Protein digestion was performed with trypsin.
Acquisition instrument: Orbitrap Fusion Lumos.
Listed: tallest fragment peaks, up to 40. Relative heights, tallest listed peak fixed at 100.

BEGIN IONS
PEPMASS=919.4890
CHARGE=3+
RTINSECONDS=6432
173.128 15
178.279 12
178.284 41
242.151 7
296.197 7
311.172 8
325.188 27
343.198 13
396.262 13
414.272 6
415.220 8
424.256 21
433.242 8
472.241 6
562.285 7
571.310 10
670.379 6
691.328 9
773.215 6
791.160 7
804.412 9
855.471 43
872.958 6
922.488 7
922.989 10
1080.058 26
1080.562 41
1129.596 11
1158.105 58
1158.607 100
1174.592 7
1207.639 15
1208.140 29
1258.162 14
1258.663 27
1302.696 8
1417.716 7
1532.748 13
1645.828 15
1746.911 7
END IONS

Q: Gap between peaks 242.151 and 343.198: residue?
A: Taking the difference yields 101.047, in agreement with threonine (T), residue mass 101.048.

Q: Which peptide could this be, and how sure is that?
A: AGITVGVSDIVVLDDKQEILEEAQSK
P(correct): 99%

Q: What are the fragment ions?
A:
m/z 242.151: b3
m/z 325.188: b4-H2O
m/z 343.198: b4
m/z 415.220: internal-VSDI
m/z 424.256: b5-H2O
m/z 433.242: y4
m/z 472.241: internal-LDDK
m/z 562.285: y5
m/z 691.328: y6
m/z 804.412: y7
m/z 872.958: y15 2+
m/z 922.488: y16 2+
m/z 922.989: y16 2+ M+1
m/z 1080.058: y19 2+
m/z 1080.562: y19 2+ M+1
m/z 1129.596: y20 2+
m/z 1158.105: y21 2+
m/z 1158.607: y21 2+ M+1
m/z 1174.592: y10
m/z 1207.639: y22 2+
m/z 1208.140: y22 2+ M+1
m/z 1258.162: y23 2+
m/z 1258.663: y23 2+ M+1
m/z 1302.696: y11
m/z 1417.716: y12
m/z 1532.748: y13
m/z 1645.828: y14

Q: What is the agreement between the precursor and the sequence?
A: The theoretical value, m/z 919.4903, yields a relative error of -1.4 ppm.

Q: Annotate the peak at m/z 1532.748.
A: Peak at m/z 1532.748, assigned y13: the last 13 residues (DDKQEILEEAQSK), charge 1+.

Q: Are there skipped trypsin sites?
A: n = 1; after K16.